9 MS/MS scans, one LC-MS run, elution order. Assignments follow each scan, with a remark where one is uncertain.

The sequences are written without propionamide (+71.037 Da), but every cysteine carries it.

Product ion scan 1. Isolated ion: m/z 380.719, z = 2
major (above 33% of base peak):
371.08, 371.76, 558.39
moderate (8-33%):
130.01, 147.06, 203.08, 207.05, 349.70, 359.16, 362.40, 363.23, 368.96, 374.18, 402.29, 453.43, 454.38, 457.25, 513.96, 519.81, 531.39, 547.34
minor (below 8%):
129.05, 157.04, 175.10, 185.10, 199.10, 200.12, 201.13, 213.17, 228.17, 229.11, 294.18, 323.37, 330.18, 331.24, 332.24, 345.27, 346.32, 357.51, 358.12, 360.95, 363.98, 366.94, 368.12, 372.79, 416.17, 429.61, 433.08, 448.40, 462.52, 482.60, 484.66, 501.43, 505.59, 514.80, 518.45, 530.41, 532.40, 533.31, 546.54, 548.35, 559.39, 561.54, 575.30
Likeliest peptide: TTGVGLGR 0.90
Explained intensity: 35%
Cleavages seen: 3 of 7
Annotation:
- 371.76: p-H2O^2
- 558.39: y6
- 402.29: y4
- 203.08: b2
- 359.16: b4
- 345.27: y3
- 185.10: b2-H2O
- 559.39: y6 isotope
- 416.17: b5

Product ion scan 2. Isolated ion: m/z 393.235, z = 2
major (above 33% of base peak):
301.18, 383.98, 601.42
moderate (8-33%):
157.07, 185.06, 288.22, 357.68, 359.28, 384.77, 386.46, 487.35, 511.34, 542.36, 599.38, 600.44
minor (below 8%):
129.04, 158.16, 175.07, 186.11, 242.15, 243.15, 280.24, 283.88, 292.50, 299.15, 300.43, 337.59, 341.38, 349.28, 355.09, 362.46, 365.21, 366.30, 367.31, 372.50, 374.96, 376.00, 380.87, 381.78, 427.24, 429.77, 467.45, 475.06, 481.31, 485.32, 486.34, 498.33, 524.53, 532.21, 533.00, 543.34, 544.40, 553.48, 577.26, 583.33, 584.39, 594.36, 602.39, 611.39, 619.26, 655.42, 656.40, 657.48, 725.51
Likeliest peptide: ALNQALR 0.90
Explained intensity: 60%
Cleavages seen: 6 of 6
Annotation:
- 601.42: y5
- 383.98: p-H2O^2
- 301.18: y5^2
- 185.06: b2
- 157.07: a2 or y1-H2O
- 359.28: y3
- 487.35: y4
- 357.68: y6^2
- 288.22: y2
- 299.15: b3
- 498.33: b5
- 611.39: b6
- 175.07: y1
- 427.24: b4
- 584.39: y5-NH3
- 594.36: b6-NH3
- 602.39: y5 isotope
- 481.31: b5-NH3

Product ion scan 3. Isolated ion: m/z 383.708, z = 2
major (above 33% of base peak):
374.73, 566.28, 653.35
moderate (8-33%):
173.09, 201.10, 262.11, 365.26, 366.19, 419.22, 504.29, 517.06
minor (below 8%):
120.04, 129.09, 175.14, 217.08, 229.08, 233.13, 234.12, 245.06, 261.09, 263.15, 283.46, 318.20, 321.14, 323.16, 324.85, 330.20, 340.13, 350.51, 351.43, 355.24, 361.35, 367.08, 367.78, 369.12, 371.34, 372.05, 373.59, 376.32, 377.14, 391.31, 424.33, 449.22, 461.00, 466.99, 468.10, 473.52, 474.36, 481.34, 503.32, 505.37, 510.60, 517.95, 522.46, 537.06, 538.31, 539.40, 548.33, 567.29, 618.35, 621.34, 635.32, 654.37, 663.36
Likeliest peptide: ISFTGNK 0.90
Explained intensity: 64%
Cleavages seen: 4 of 6
Annotation:
- 566.28: y5
- 374.73: p-H2O^2
- 653.35: y6
- 201.10: b2
- 173.09: a2
- 419.22: y4
- 318.20: y3
- 449.22: b4
- 330.20: b3-H2O
- 635.32: y6-H2O
- 120.04: immonium F
- 654.37: y6 isotope
- 567.29: y5 isotope
- 548.33: y5-H2O

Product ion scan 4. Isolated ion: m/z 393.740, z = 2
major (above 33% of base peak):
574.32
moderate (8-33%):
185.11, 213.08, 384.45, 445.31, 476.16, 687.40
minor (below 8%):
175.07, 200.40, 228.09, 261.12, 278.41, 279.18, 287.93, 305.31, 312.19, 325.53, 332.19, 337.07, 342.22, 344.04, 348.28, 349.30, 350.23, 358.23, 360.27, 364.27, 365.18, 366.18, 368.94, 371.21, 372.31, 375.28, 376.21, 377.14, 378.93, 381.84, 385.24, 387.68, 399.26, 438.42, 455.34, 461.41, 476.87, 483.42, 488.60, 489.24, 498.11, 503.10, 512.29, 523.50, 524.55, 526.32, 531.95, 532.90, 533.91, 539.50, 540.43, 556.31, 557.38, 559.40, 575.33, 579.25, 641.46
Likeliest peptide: VLELANK 0.80; alternatively IVELAGGK 0.10
Annotation (top candidate):
- 574.32: y5
- 185.11: a2
- 213.08: b2
- 384.45: p-H2O^2
- 445.31: y4
- 687.40: y6
- 332.19: y3
- 575.33: y5 isotope
- 342.22: b3
- 455.34: b4
- 556.31: y5-H2O
- 526.32: b5
- 261.12: y2

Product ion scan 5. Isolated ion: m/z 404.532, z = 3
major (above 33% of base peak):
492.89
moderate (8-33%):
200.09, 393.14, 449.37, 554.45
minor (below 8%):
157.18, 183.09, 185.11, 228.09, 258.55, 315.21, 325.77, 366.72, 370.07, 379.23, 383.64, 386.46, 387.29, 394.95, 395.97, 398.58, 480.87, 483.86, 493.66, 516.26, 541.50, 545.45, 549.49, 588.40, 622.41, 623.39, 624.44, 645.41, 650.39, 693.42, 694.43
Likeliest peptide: NLSPFHPEDR 0.80
Annotation:
- 492.89: y8^2
- 449.37: y7^2
- 200.09: a2
- 228.09: b2
- 549.49: y9^2
- 366.72: y9^3
- 483.86: y8-H2O^2
- 258.55: y4^2

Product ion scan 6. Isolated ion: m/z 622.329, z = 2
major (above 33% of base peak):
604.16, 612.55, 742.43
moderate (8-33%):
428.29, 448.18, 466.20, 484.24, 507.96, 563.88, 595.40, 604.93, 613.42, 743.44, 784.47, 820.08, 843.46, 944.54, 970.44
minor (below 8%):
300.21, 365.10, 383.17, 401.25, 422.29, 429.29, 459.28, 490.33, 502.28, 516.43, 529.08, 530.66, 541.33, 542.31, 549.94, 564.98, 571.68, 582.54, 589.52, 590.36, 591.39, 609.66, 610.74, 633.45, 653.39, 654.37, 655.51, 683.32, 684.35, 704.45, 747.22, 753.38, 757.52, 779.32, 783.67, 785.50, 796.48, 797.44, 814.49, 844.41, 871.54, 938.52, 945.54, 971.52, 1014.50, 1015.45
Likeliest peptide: EGLTTPEEVLR 0.85
Explained intensity: 32%
Cleavages seen: 4 of 10
Annotation:
- 742.43: y6
- 843.46: y7
- 944.54: y8
- 743.44: y6 isotope
- 484.24: b5-H2O
- 502.28: b5
- 383.17: b4-H2O
- 945.54: y8 isotope
- 844.41: y7 isotope
- 401.25: b4
- 516.43: y4
- 938.52: b9-H2O
- 300.21: b3

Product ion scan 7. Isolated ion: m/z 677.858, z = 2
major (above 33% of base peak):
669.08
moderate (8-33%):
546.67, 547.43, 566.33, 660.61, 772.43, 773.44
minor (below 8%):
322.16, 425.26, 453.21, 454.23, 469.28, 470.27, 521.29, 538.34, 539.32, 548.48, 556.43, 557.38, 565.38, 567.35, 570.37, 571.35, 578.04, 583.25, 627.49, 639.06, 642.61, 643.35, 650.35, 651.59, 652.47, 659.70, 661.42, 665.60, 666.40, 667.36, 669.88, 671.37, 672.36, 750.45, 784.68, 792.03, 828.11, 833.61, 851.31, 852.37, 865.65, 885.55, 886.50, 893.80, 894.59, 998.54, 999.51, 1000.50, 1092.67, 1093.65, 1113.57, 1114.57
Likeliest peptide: no reliable match

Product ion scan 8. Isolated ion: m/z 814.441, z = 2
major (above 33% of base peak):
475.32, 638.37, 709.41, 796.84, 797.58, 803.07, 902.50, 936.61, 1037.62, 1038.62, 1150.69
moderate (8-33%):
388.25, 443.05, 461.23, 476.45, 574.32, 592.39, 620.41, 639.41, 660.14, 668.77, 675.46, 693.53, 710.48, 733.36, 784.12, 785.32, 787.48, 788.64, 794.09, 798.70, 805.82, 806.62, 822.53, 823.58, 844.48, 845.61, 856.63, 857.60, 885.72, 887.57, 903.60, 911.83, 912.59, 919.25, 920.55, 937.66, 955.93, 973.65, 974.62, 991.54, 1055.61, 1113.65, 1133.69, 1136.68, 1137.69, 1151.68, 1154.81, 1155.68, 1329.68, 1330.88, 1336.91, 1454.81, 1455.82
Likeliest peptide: unknown

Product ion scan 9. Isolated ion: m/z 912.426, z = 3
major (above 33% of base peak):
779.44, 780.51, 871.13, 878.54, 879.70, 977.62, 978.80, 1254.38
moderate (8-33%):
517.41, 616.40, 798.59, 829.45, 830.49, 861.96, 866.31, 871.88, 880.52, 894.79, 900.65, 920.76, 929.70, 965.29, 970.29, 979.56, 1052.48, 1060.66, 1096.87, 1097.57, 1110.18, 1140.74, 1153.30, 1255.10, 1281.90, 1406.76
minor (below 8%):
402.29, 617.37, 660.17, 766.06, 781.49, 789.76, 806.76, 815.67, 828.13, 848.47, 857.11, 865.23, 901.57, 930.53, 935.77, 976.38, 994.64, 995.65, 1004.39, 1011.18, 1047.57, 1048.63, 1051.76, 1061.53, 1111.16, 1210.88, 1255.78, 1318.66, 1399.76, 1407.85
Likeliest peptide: no reliable match

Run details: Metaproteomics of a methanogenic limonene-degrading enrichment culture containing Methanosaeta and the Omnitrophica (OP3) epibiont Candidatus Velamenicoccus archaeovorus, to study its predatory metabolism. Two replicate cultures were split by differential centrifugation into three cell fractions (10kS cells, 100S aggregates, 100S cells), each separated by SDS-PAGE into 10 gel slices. Experimental condition: run type: fraction series; organism: Methanosaeta and Candidatus Velamenicoccus archaeovorus (enrichment culture); material: cells; medium: methanogenic medium with limonene as carbon source; extract: 10 000 S pellet (10kS cells); fraction: gel slice 04. Protease used: trypsin. Mass spectrometer LTQ Orbitrap Velos, fragmentation CID. Fragment m/z values are accurate only to about 0.5.